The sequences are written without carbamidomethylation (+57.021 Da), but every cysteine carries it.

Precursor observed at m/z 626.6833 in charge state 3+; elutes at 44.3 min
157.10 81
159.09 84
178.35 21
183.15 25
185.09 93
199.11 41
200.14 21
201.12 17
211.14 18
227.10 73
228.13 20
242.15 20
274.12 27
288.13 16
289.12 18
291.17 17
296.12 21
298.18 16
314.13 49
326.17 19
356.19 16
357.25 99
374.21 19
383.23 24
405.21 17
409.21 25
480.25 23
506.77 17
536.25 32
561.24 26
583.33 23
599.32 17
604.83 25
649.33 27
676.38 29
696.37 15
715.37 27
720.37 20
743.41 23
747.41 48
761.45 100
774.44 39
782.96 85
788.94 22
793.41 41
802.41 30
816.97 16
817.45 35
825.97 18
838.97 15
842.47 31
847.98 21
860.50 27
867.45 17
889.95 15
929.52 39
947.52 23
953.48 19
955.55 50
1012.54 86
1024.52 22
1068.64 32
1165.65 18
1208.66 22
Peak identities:
357.25,y(3)
185.09,b(2)
782.96,y(13)++
157.10,a(2)
955.55,y(8)
314.13,b(3)
774.44,y(13)-NH3++
1068.64,y(9)
842.47,y(7)
743.41,y(6)
296.12,b(3)-H2O
326.17,internal PEV
838.97,y(14)-NH3++
Plausible peptides:
1. SPEPEVK(+43.01)ILVDRDPIK | 0.40
2. none of these | 0.60

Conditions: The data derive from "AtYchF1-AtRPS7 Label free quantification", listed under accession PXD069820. Source species: Arabidopsis thaliana. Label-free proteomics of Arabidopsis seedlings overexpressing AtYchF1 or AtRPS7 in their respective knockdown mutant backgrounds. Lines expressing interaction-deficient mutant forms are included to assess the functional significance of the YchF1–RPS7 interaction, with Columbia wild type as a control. Digestion protease: trypsin. Instrument used: Orbitrap Fusion Lumos. Fragmentation used: HCD.